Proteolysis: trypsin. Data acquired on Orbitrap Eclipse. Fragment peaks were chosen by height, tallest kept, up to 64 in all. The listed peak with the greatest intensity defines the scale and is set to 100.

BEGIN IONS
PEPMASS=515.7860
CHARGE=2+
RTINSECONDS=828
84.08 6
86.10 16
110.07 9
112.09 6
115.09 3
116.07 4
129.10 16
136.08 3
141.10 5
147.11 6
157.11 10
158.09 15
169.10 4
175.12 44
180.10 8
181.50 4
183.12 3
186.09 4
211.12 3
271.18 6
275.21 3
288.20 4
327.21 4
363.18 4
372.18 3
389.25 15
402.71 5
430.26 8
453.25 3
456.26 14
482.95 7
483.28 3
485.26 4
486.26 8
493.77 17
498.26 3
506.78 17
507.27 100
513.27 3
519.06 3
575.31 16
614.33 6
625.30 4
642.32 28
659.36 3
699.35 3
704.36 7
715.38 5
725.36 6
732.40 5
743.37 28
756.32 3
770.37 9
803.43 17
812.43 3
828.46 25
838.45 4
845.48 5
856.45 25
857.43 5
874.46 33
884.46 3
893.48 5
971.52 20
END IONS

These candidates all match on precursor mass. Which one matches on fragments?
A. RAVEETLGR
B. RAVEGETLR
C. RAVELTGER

Candidate B. Matches (b and y ions) = 8 for A, 13 for B and 8 for C.

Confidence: near certain
Interpreted peaks:
175.12,y1
288.20,y2
389.25,y3
575.31,y5
704.36,y6
803.43,y7
874.46,y8
327.21,b3
456.26,b4
513.27,b5
642.32,b6
743.37,b7
856.45,b8
157.11,y1-18
158.09,y1-17
271.18,y2-17
857.43,y8-17
211.12,b2-17
625.30,b6-17
725.36,b7-18
363.18,b7-18(2+)
838.45,b8-18
614.33,a6
715.38,a7
828.46,a8
506.78,precursor-18(2+)
507.27,precursor-17(2+)
86.10,Imm-L/I
112.09,Imm-R-17